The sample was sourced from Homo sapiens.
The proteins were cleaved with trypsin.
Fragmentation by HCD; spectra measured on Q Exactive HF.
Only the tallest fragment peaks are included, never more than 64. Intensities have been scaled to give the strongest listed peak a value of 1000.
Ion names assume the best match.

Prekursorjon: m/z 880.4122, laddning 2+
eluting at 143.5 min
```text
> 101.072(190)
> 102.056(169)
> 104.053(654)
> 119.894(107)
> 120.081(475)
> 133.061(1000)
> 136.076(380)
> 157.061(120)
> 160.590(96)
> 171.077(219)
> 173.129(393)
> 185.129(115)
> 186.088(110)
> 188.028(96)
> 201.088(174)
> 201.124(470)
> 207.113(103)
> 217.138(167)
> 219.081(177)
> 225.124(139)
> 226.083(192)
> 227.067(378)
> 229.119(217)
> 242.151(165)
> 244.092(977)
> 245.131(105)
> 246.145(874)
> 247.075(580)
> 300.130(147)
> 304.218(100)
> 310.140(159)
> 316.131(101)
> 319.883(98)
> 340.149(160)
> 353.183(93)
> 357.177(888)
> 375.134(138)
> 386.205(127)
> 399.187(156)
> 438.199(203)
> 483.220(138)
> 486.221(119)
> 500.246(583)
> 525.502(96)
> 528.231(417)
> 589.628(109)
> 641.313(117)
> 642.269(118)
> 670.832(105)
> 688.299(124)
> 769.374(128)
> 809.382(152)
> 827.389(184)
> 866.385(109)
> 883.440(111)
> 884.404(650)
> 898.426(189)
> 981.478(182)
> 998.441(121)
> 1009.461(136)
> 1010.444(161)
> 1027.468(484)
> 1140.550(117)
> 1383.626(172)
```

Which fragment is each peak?
y1 (133.061) | int(LQD) (357.177) | y2 (246.145) | immonium M (104.053) | b5 (500.246) | b10 (1027.468) | b2 (201.124) | int(PTEAE) (528.231) | a2 (173.129) | y2-NH3 (229.119) | immonium Q (101.072) | b9 (898.426) | b8 (827.389) | b13 (1383.626) | immonium E (102.056) | b10-NH3 (1010.444) | int(PTEA) (399.187) | b8-H2O (809.382) | int(GQN) (300.130) | b5-NH3 (483.220) | int(QDM) (375.134) | b10-H2O (1009.461) | b4 (386.205) | int(ELQD) (486.221) | int(PTEAEL) (641.313) | b11 (1140.550)

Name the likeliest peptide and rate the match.
SLGQNPTEAELQDMIN, probability 0.99

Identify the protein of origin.
Calmodulin-1 (CALM1, P0DP23), residues 39 to 54.

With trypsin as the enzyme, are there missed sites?
No missed cleavages.

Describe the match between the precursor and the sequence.
Since the calculated m/z is 880.4120, the error works out to +0.2 ppm.